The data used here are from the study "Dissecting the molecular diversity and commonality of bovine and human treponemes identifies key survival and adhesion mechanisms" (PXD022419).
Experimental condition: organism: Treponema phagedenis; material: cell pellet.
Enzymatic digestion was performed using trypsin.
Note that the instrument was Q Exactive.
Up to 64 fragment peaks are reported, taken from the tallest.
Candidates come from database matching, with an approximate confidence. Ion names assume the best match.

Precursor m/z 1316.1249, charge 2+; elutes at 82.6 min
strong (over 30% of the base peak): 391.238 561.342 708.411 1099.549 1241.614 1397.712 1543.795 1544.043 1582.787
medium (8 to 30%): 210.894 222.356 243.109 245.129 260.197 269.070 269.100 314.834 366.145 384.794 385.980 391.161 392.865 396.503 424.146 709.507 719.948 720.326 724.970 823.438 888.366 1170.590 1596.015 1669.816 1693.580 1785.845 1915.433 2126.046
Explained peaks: 260.197 [y2 +LK] | 391.238 [y3 +M] | 561.342 [y5 +GI] | 708.411 [y6 +F] | 823.438 [y7 +D] | 1099.549 [y9 +FE] | 1170.590 [y10 +A] | 1241.614 [y11 +A] | 1397.712 [y13 +GV] | 1582.787 [y15 +GQ] | 1669.816 [y16 +S] | 243.109 [int(GQG)] | 391.161 [int(FQD)]
Ranked matches:
1. NEGTGLFQDSGQGVAAFEDFGIMLK [high]
PTMs: none
Elemental formula: C116H175N29O39S
Monoisotopic mass: 2630.2323 Da
Bond coverage: 11 of 24
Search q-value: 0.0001
Precursor neutral mass: 2630.235 Da
Order taken from the database: N1-D9, G11-Q12, G13-V14, F17-E18, G21-I22, L24-K25